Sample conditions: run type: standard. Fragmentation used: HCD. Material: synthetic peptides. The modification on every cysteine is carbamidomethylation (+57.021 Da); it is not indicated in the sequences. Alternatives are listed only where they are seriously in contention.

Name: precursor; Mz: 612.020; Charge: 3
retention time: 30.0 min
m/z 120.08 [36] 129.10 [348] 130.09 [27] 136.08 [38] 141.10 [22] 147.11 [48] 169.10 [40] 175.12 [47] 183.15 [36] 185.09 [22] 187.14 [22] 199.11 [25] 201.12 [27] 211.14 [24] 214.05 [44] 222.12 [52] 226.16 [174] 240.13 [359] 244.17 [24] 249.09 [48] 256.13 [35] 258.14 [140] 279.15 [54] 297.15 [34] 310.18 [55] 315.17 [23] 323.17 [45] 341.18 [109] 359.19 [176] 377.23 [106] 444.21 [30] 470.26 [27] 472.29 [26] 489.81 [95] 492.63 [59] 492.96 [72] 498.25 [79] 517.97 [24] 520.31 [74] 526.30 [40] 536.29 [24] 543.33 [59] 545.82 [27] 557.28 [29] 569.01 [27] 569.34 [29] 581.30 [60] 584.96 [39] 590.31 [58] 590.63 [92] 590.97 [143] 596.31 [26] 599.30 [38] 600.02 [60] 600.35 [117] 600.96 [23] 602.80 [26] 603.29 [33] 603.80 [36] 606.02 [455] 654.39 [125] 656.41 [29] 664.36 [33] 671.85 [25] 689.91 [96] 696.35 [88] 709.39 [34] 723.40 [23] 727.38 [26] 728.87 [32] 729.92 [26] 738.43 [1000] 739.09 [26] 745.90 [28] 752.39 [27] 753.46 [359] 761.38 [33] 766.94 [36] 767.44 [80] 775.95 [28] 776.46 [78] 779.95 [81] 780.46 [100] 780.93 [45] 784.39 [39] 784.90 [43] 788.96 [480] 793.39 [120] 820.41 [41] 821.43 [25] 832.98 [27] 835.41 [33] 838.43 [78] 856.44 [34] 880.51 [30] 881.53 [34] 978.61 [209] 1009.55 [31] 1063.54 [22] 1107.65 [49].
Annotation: 175.12 = y1 +R | 472.29 = y4 +SPI | 543.33 = y5 +A | 656.41 = y6 +L | 753.46 = y7 +P | 377.23 = y7 2+ | 978.61 = y9 +PK | 489.81 = y9 2+ | 1107.65 = y10 +E | 654.39 = y12 2+ +SL | 689.91 = y13 2+ +A | 738.43 = y14 2+ +P | 492.63 = y14 3+ | 788.96 = y15 2+ +T | 569.01 = y16 3+ +K | 258.14 = b2 +EK | 359.19 = b3 +T | 856.44 = b8 | 526.30 = y5-NH3 | 545.82 = y10-NH3 2+ | 729.92 = y14-NH3 2+ | 779.95 = y15-H2O 2+ | 240.13 = b2-H2O | 341.18 = b3-H2O | 709.39 = b7-H2O | 838.43 = b8-H2O | 606.02 = p-H2O 3+ | 141.10 = internal-PA-CO | 169.10 = internal-PA | 183.15 = internal-PL-CO | 185.09 = internal-SP | 199.11 = internal-TP | 201.12 = internal-SL | 211.14 = internal-PL | 226.16 = internal-PK | 256.13 = internal-PAS | 492.96 = y14 3+ isotope | 780.46 = y15-H2O 2+ isotope
Top hit: EKTPASLEPKPLASPIR (confidence 0.99)
Formula: C82H140N22O25
Calculated monoisotopic mass: 1833.0360 Da
Intensity explained: 62%
Residues whose order the peaks leave open: S6-L7, P9-K10, S14-I16